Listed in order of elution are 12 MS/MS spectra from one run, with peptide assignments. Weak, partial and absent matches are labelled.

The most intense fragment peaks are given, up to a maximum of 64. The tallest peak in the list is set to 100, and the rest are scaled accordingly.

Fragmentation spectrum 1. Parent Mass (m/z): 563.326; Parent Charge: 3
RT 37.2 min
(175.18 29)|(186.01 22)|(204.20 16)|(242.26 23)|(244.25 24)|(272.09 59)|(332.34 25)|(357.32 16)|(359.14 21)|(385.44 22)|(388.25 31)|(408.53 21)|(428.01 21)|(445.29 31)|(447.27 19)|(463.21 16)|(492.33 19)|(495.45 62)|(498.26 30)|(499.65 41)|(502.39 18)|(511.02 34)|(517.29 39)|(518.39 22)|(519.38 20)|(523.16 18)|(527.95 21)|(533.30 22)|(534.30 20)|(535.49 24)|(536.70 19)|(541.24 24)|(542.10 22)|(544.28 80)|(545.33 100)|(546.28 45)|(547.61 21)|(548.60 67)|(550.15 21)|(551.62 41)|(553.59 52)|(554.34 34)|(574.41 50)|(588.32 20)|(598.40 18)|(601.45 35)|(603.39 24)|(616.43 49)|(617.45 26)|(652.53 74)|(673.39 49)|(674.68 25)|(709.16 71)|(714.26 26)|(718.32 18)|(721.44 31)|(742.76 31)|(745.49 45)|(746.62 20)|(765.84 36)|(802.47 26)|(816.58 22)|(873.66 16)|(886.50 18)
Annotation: no assignments
Leading candidate: unassigned

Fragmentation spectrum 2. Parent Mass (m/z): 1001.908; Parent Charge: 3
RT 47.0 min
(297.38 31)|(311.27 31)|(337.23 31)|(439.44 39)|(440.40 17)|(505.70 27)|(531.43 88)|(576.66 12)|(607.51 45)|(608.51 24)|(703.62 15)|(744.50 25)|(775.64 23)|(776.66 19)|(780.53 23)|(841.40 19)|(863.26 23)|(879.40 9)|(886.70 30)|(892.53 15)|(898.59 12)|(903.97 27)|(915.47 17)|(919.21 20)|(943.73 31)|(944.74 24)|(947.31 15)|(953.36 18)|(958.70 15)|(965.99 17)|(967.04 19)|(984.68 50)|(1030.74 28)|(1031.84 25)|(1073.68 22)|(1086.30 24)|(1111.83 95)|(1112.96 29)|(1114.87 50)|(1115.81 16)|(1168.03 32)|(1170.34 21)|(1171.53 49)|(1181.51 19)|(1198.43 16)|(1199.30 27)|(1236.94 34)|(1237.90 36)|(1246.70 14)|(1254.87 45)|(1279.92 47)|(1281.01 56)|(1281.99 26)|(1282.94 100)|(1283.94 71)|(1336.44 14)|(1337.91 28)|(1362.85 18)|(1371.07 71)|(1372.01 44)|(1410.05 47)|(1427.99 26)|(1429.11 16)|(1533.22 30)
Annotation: y5 (531.43) | y12 (1371.07) | y16++ (898.59) | y17++ +P (947.31) | y23++ (1199.30) | b3 +KPA (297.38) | b5 +AA (439.44) | b7 +PA (607.51) | b9 +PA (775.64) | b11 +PA (943.73) | b13 +PA (1111.83) | b15 +PA (1279.92) | y15++ or b26+++ (863.26) | b7 isotope (608.51) | b11 isotope (944.74) | b13 isotope (1112.96) | y12 isotope (1372.01)
Leading candidate: KPAAAPAPAPAPAPAPAK(+58.01)PKEEKIDLSAIK
Certainty: long shot

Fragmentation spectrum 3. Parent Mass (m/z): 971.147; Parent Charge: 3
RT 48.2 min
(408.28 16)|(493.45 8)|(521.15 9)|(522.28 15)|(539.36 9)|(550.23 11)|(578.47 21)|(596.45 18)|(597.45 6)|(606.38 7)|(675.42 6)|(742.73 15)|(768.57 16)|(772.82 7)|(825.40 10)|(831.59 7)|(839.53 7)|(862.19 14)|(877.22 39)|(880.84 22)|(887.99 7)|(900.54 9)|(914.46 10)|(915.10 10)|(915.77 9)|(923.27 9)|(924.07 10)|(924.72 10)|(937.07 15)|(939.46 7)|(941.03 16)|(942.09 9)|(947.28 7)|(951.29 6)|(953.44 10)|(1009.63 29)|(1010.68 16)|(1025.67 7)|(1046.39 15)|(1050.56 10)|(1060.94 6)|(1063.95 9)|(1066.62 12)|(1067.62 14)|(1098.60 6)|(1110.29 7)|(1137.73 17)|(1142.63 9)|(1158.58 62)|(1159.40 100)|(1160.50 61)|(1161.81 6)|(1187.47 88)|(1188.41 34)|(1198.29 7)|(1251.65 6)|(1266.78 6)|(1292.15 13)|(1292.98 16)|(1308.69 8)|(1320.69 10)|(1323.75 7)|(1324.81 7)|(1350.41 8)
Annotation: y8 (768.57) | y9 +G (825.40) | y11 +P(+15.99)S (1025.67) | y19++ (877.22) | y21++ +GA (941.03) | y25++ (1110.29) | y26++ +P (1158.58) | y27++ +G (1187.47) | y29++ +PI (1292.15) | y29+++ (862.19) | y30++ +G (1320.69) | b6 (539.36) | b7 +G (596.45) | b21++ (915.77) | b5-H2O (408.28) | b7-H2O (578.47) | b8-H2O (675.42) | b7 isotope (597.45)
Leading candidate: GLTGPIGPP(+15.99)GPAGAP(+15.99)GDKGEAGP(+15.99)SGPP(+15.99)GPTGAR
Certainty: long shot
Runners-up: GLTGPIGPP(+15.99)GP(+15.99)AGAP(+15.99)GDKGEAGPSGPP(+15.99)GPTGAR, long shot
Positional isomers that this scan does not fully resolve.

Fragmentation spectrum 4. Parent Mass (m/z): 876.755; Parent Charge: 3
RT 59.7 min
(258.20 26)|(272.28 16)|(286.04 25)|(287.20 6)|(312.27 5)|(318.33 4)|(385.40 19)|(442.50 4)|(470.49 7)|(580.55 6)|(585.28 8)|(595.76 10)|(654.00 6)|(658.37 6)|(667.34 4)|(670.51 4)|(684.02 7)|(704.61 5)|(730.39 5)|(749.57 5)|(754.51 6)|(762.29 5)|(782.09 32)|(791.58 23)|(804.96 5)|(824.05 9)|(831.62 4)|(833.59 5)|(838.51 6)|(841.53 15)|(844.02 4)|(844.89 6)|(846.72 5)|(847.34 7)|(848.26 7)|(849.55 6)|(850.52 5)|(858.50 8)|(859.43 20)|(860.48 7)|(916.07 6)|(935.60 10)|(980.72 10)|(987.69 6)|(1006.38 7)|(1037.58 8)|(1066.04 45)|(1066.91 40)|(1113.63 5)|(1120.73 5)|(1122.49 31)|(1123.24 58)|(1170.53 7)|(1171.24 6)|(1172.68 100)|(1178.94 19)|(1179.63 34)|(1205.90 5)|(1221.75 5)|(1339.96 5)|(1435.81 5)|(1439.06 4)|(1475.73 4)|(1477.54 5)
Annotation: no assignments
Leading candidate: unknown

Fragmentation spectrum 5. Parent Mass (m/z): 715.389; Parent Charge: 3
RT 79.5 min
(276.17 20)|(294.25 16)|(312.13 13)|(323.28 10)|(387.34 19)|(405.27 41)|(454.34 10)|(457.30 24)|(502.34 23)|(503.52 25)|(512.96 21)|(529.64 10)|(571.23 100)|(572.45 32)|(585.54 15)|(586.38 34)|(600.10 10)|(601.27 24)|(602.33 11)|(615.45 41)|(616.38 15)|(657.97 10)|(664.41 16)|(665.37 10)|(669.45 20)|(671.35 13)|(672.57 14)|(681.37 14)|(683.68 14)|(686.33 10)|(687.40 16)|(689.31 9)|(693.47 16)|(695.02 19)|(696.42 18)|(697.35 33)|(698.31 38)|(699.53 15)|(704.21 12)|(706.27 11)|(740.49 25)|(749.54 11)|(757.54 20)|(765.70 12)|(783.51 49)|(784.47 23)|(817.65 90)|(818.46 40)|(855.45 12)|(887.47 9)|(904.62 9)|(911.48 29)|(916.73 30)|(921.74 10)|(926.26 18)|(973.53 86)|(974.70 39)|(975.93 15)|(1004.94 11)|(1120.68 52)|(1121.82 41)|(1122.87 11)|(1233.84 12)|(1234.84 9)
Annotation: y3 +IVR (387.34) | y4 +D (502.34) | y5 +L (615.45) | y7 +TT (817.65) | y8 +V (916.73) | y9 +G (973.53) | y10 +F (1120.68) | y11 +I (1233.84) | y12++ +K (681.37) | y16++ (926.26) | b3 +HGV (294.25) | b4 +Y (457.30) | b5 +N (571.23) | b7 +PN(+0.98) (783.51) | b8 +K (911.48) | b9++ +I (512.96) | b10++ +F (586.38) | b12++ +GV (664.41) | b14++ +TT (765.70) | b3-H2O (276.17) | y5 isotope (616.38) | b7 isotope (784.47) | y7 isotope (818.46) | y9 isotope (974.70) | y10 isotope (1121.82) | y11 isotope (1234.84)
Leading candidate: HGVYNPN(+0.98)KIFGVTTLDIVR
Certainty: likely
Runners-up: HGVYN(+0.98)PNKIFGVTTLDIVR, long shot
Positional isomers that this scan does not fully resolve.

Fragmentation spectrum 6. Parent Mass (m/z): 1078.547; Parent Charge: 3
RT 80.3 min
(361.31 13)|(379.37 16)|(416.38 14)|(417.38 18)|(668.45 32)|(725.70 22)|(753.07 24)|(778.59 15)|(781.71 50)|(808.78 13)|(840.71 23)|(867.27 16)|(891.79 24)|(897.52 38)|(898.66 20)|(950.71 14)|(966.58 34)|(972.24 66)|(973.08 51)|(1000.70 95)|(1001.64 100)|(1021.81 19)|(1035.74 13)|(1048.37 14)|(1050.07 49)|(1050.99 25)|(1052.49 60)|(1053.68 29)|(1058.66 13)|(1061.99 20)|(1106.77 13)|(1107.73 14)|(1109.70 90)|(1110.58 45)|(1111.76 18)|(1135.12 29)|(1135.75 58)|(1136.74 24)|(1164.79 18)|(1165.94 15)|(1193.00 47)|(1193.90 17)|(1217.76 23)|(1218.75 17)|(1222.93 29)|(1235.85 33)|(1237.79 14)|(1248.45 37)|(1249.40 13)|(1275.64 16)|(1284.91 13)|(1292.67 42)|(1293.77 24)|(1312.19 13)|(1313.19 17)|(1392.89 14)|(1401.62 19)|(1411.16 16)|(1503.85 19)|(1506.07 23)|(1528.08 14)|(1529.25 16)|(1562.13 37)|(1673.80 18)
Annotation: y3 +LKR (416.38) | y5 +H(+57.02)D (725.70) | y6 +D (840.71) | y7 +G (897.52) | y9 +PD (1109.70) | y10 +L (1222.93) | y11++ +I (668.45) | y13 +PE (1562.13) | y13++ (781.71) | y17++ (1000.70) | y18++ +V (1050.07) | y19++ +I (1106.77) | y20++ +G (1135.12) | b4-H2O (417.38) | b11-NH3 (1217.76) | a10 (1107.73) | y7 isotope (898.66) | y9 isotope (1110.58) | b11-NH3 isotope (1218.75)
Leading candidate: YASIC(+57.02)QQNGIVPIVEPEILPDGDH(+57.02)DLKR
Certainty: long shot
Runners-up: YASIC(+57.02)QQNGIVPIVEPEILPDGDHD(+57.02)LKR, long shot; YASIC(+57.02)QQNGIVPIVEPEILPDGDHDLK(+57.02)R, long shot
Positional isomers that this scan does not fully resolve.

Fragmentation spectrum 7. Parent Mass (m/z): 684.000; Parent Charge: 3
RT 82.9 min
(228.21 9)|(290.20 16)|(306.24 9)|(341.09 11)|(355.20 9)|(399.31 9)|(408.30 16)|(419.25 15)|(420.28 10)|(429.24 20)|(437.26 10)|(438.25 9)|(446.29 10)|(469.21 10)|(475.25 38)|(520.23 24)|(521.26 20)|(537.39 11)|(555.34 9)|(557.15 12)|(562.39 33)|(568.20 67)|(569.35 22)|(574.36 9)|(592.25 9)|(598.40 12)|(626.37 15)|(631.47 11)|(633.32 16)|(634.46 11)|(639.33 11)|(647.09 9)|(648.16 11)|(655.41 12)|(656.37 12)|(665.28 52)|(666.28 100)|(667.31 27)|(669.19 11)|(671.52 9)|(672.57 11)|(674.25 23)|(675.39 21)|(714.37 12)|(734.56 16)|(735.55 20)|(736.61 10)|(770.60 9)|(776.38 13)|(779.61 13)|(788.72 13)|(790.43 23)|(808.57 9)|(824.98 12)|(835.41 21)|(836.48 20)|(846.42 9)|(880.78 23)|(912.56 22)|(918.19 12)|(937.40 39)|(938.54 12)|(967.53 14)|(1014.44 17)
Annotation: y2 +DR (290.20) | y4 +NA (475.25) | y5 +S (562.39) | y6 +I (675.39) | y7 +D (790.43) | y8 +F (937.40) | y19++ (918.19) | b5 (429.24) | b12 (1014.44) | b17++ (788.72)
Leading candidate: (+57.02)-GTGGVDTAAVGAVFDISNADR
Certainty: toss-up

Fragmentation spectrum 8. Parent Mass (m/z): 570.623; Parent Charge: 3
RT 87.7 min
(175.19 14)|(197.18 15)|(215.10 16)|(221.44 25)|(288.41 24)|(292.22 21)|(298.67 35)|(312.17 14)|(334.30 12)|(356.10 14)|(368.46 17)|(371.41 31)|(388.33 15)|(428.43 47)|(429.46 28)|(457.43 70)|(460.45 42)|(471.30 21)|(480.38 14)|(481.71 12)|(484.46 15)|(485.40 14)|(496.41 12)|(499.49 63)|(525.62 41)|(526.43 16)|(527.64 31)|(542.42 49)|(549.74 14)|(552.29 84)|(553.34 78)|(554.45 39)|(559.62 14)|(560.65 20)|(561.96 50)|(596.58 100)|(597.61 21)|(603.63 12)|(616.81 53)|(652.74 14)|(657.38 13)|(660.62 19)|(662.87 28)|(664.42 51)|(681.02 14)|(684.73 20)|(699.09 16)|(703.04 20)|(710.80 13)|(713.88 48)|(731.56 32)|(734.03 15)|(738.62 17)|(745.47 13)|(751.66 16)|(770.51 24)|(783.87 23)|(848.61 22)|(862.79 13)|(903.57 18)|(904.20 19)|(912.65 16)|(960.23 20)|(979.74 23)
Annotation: no assignments
Leading candidate: no confident match

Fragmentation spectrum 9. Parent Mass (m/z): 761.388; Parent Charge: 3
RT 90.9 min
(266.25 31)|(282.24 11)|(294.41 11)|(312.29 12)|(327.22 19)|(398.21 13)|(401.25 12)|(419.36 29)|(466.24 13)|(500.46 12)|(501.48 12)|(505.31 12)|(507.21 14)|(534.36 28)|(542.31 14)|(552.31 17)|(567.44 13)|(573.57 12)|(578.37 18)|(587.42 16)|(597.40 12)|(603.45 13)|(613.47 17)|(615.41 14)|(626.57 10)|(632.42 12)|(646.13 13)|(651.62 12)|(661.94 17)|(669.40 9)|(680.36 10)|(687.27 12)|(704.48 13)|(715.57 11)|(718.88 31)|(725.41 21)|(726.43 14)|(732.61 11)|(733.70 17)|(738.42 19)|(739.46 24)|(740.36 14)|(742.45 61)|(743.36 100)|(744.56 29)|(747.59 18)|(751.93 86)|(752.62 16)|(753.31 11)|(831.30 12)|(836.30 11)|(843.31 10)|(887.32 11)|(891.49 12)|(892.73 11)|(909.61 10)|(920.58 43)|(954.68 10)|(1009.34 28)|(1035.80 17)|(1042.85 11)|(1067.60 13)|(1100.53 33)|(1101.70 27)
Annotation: no assignments
Leading candidate: no reliable match

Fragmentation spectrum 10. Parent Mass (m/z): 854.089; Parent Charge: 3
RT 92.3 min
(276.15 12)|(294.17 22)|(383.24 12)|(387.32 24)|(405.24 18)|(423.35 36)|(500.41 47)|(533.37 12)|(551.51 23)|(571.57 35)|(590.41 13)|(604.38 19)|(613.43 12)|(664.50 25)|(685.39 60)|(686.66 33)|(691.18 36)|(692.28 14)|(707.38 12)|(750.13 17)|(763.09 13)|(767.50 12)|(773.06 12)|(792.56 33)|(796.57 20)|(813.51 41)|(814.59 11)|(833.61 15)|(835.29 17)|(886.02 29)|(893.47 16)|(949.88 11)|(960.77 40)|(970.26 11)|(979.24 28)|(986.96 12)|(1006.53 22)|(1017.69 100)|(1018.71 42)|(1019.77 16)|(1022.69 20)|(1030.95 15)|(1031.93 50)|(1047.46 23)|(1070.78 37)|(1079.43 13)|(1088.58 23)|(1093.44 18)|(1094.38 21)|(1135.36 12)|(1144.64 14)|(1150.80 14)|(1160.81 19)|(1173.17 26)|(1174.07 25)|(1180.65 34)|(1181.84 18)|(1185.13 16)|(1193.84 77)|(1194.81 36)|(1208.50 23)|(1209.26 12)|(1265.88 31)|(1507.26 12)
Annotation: y3 +LVR (387.32) | y4 +I (500.41) | y5 +A (571.57) | y6 +N (685.39) | y7 +Q (813.51) | y8 +F (960.77) | y9 +G (1017.69) | y10 +Y (1180.65) | y16++ (979.24) | y18++ +DL (1093.44) | y19++ +C(+57.02) (1173.17) | b5 (604.38) | b6 +Y (767.50) | b17++ (1030.95) | b20++ +ILV (1193.84) | y7-NH3 (796.57) | y16-H2O++ (970.26) | b8-H2O (1006.53) | b11++ or y17+++ (691.18) | y7 isotope (814.59) | y9 isotope (1018.71) | y10 isotope (1181.84)
Leading candidate: TNC(+57.02)DLYEKLGE(+57.02)YGFQNAILVR
Certainty: toss-up
Runners-up: TNC(+57.02)DLYEK(+57.02)LGEYGFQNAILVR, long shot; TNC(+57.02)DLYE(+57.02)KLGEYGFQNAILVR, long shot
Positional isomers that this scan does not fully resolve.

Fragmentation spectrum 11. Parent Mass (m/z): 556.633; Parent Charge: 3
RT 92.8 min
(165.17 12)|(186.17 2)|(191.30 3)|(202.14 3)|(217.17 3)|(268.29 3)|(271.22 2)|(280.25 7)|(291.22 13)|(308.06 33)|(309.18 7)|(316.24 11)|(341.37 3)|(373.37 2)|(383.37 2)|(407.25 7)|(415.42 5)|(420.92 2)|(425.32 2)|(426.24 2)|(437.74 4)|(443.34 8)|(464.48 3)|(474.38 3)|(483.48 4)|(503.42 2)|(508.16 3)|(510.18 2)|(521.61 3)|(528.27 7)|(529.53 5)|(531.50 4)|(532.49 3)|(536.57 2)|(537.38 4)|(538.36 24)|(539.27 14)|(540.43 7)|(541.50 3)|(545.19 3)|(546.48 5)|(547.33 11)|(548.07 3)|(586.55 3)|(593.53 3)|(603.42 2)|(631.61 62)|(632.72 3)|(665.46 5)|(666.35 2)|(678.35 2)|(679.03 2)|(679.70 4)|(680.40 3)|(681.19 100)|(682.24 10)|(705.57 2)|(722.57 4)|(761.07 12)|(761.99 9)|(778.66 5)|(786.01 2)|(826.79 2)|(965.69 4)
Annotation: no assignments
Leading candidate: no reliable match

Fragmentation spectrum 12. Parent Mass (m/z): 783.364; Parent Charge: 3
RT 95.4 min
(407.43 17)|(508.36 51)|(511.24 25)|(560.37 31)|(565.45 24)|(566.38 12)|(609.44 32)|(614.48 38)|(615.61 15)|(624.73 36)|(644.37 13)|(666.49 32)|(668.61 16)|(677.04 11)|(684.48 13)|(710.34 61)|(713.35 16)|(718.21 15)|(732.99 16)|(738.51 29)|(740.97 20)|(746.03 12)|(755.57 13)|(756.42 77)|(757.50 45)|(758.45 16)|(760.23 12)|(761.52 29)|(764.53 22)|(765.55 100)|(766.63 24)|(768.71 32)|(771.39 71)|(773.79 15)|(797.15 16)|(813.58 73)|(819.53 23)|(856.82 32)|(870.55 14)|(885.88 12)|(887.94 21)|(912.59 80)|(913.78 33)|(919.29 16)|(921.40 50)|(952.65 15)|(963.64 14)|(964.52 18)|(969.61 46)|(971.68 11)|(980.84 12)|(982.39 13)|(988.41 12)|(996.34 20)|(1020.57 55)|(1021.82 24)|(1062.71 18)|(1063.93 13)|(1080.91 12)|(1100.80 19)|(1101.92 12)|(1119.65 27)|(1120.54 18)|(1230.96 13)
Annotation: y3 +MEK (407.43) | y4 +T (508.36) | y5 +T (609.44) | y6 +F (756.42) | y8 +GV (912.59) | b9 (1020.57) | b10 +V (1119.65) | b10++ (560.37) | b11++ +E (624.73) | b12++ +S (668.61) | b15++ +TGV (797.15) | b16++ +F (870.55) | b18++ +TT (971.68) | y6-H2O or b14-H2O++ (738.51) | b8 or b17++ (921.40) | y6 isotope (757.50) | y8 isotope (913.78) | b10 isotope (1120.54)
Leading candidate: WGEAGAE(+57.02)YVVESTGVFTTMEK
Certainty: long shot
Runners-up: (+57.02)-WGEAGAEYVVESTGVFTTMEK, long shot; WGE(+57.02)AGAEYVVESTGVFTTMEK, long shot
Positional isomers that this scan does not fully resolve.

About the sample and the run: The sample originates from Mus musculus. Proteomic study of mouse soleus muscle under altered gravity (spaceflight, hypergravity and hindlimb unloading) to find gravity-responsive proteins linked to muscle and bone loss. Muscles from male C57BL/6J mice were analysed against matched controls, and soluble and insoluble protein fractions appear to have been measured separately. Digestion: trypsin. Spectra were acquired on LTQ Orbitrap Elite. MS2 resolution: low (0.5 m/z tolerance).